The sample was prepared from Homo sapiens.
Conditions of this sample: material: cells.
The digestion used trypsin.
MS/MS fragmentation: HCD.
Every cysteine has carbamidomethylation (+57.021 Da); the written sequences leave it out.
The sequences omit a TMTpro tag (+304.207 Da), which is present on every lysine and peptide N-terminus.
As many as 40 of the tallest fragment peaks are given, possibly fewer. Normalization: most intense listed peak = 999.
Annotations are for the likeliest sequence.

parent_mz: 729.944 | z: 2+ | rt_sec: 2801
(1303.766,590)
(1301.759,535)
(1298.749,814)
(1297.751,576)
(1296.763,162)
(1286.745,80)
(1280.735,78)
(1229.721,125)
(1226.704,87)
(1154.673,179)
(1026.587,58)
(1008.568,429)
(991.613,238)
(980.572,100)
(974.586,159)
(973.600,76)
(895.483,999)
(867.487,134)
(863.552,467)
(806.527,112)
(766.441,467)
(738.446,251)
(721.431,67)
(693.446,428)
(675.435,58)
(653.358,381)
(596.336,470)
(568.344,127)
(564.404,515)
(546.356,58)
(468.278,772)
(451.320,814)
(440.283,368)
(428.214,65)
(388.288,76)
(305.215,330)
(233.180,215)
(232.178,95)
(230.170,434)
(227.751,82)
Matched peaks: 451.320 y1 +K; 564.404 y2 +I; 693.446 y3 +E; 806.527 y4 +L; 863.552 y5 +G; 991.613 y6 +Q; 468.278 b1 +Y; 596.336 b2 +Q; 653.358 b3 +G; 766.441 b4 +L; 895.483 b5 +E; 1008.568 b6 +I; 675.435 y3-H2O; 973.600 y6-H2O; 974.586 y6-NH3; 440.283 a1; 568.344 a2; 738.446 a4; 867.487 a5; 980.572 a6; 721.431 p-NH3^2; 428.214 internal-QGLE; 305.215 whole tag
What it could be:
* YQGLEIK - very strong
Modified residues: only the fixed ones
Monoisotopic mass: 1457.8739 Da
Matched intensity: 65%
Bond coverage: 6 of 6